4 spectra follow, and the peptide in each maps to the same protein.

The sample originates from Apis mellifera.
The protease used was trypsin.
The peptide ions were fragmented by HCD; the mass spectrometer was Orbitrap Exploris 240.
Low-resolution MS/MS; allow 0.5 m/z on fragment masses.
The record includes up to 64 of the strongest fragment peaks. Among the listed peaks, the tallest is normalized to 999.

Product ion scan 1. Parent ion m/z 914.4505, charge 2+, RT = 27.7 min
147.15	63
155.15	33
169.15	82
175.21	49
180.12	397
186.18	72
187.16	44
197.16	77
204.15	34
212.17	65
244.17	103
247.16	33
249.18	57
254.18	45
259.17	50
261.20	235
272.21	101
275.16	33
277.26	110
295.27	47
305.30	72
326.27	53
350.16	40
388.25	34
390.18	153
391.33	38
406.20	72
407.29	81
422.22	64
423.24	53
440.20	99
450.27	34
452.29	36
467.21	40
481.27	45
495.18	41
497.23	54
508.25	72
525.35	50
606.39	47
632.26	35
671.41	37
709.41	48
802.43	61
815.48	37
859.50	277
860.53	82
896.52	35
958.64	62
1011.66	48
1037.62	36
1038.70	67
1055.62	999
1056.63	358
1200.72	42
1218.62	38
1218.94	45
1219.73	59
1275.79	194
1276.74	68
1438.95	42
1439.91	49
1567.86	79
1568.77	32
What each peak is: y1 (175.21), b2-NH3 (244.17), y2-NH3 (259.17), b2 (261.20), b3 (390.18), b3 isotope (391.33), a4 (525.35), y5 (606.39), y7 (802.43), y8 (859.50), y8 isotope (860.53), y9 (958.64), y10-H2O (1037.62), y10-NH3 (1038.70), y10 (1055.62), y10 isotope (1056.63), y11-H2O (1200.72), y11 (1218.62), y12 (1275.79), y12 isotope (1276.74), y14 (1567.86), y14 isotope (1568.77)
Possible peptides:
- LM(ox)EYGYPVGPVTQTTR, 99%

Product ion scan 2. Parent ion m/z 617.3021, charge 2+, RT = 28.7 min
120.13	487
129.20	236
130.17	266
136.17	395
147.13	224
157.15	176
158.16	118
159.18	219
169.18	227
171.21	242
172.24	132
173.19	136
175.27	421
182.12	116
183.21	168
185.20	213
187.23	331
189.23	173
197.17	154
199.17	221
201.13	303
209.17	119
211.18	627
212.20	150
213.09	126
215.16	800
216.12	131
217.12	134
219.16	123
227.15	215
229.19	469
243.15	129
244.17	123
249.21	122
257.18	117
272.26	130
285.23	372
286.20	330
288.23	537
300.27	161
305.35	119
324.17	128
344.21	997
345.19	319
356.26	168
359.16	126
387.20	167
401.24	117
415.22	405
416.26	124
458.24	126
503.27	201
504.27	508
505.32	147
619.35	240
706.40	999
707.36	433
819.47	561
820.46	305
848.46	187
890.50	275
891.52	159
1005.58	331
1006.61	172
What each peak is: b1 (130.17), y1-H2O (157.15), y1 (175.27), a2 (201.13), b2-H2O (211.18), b2 (229.19), y2 (288.23), b3 (344.21), a4 (387.20), b4 (415.22), b4 isotope (416.26), y9²⁺ (503.27), y4 (504.27), y4 isotope (505.32), y5 (619.35), y6 (706.40), y6 isotope (707.36), y7 (819.47), y7 isotope (820.46), y8 (890.50), y8 isotope (891.52), y9 (1005.58), y9 isotope (1006.61)
Possible peptides:
- (ac)-SVDALSDSELR, 99%

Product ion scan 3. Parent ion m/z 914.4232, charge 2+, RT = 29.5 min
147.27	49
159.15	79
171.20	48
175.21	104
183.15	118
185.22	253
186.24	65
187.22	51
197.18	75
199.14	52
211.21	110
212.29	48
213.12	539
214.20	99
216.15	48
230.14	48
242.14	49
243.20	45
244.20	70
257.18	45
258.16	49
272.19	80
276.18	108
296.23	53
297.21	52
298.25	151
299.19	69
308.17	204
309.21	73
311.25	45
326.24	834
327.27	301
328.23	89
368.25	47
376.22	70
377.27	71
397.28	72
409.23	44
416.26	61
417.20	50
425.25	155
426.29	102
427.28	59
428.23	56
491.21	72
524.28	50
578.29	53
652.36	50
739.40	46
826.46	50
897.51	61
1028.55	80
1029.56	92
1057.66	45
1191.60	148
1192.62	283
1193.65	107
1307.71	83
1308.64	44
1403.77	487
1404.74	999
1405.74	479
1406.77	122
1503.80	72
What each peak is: y1 (175.21), a2 (185.22), b2 (213.12), y2-H2O (258.16), y2 (276.18), a3 (298.25), b3-H2O (308.17), b3 (326.24), y3 (377.27), a4 (397.28), b4 (425.25), y4 (524.28), y5 (652.36), y6 (739.40), y7 (826.46), b8-H2O (897.51), y9 (1028.55), y10 (1191.60), y12 (1403.77)
Possible peptides:
- DPIVPDYDSSSQFTTR, 99%

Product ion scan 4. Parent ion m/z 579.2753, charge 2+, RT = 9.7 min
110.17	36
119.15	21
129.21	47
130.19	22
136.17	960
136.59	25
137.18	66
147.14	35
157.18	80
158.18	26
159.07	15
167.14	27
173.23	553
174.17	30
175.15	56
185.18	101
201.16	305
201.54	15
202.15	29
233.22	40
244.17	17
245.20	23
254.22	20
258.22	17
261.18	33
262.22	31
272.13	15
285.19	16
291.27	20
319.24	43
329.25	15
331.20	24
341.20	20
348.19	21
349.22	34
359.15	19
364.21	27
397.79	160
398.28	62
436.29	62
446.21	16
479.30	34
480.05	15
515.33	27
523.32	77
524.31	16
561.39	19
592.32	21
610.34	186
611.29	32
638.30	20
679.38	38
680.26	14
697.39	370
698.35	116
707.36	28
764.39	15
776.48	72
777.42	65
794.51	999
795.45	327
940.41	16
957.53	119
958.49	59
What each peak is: imm(Y) (136.17), y1-H2O (157.18), a2 (173.23), y1 (175.15), b2 (201.16), y2-NH3 (245.20), y3-H2O (331.20), y3 (349.22), b3 (364.21), y8²⁺ (397.79), y4 (436.29), y9²⁺ (479.30), y5 (523.32), y5 isotope (524.31), y6-H2O (592.32), y6 (610.34), y6 isotope (611.29), y7-H2O (679.38), y7 (697.39), y7 isotope (698.35), y8-H2O (776.48), y8 (794.51), y8 isotope (795.45), y9 (957.53), y9 isotope (958.49)
Possible peptides:
- SLYPSSSSSSR, 99%

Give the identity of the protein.
LEM domain-containing protein 2 (LOC724620, A0A7M7L9C2).

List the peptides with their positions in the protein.
SVDALSDSELR (2-12), LMEYGYPVGPVTQTTR (15-30), DPIVPDYDSSSQFTTR (119-134), SLYPSSSSSSR (308-318).

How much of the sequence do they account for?
7% of the sequence (54 out of 813 residues).